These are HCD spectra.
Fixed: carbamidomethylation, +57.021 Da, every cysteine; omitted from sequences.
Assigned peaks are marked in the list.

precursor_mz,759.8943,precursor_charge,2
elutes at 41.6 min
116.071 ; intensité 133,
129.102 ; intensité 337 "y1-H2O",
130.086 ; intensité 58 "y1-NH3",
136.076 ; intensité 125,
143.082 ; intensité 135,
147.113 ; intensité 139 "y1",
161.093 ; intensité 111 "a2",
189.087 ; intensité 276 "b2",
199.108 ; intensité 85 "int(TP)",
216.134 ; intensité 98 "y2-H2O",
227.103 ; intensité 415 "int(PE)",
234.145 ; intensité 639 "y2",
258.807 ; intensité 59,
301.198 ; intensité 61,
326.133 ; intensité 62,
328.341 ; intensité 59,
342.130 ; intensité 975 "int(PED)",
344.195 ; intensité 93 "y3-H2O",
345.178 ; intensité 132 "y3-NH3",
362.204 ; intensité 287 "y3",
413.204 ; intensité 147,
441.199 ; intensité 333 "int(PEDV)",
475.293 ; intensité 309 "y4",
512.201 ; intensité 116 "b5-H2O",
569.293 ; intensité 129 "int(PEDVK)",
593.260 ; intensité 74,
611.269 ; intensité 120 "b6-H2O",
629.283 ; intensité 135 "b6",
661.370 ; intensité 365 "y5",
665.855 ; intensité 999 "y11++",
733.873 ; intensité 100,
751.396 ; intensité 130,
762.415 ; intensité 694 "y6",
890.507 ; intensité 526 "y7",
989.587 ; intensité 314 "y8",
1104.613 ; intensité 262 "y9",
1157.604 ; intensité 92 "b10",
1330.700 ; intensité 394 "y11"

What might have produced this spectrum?
#1 STPEDVKTWLQSK (0.99)

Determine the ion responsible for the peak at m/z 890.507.
m/z 890.507 corresponds to y7, i.e. the last 7 residues (KTWLQSK), charge 1+.

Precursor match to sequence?
The calculated m/z comes out at 759.8936, for an error of +1.0 ppm.

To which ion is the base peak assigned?
Identity of m/z 665.855: y11++ - the last 11 residues (PEDVKTWLQSK), charge 2+.

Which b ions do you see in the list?
b2, b6 and b10.